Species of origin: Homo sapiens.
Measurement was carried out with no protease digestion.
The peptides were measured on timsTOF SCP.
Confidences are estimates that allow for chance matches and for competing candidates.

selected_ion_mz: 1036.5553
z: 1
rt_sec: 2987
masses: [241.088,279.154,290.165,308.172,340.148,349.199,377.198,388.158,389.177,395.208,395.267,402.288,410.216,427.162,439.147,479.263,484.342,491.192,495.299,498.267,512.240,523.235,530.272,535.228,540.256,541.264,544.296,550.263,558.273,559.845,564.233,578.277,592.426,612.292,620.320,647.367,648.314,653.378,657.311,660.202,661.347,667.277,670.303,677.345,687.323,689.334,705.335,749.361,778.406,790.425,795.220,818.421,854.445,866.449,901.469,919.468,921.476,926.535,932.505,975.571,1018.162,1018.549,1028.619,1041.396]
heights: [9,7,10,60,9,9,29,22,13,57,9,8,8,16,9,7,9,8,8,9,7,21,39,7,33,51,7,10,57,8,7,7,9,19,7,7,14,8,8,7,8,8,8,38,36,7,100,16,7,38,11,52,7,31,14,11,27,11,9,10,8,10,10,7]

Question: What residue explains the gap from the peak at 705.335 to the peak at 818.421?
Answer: A residue mass of 113.084, that of leucine or isoleucine (L/I), matches the observed gap of 113.086.

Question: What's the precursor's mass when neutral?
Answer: A neutral mass of 1035.548 Da follows from (m/z − 1.00728) × 1.

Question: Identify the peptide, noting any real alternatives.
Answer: GLHSYFITV
ID confidence: 0.99

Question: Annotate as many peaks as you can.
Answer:
705.335: b6
308.172: b3
395.208: b4
558.273: b5
818.421: b7
530.272: a5
790.425: a7
677.345: a6
687.323: b6-H2O
540.256: b5-H2O
866.449: y7
377.198: b4-H2O
388.158: internal HSY
901.469: b8-H2O
919.468: b8
1018.549: p-H2O
535.228: internal HSYF

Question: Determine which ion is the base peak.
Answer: Ion: b6. m/z: 705.335. Corresponds to the first 6 residues (GLHSYF), charge 1+.

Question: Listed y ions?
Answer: y7.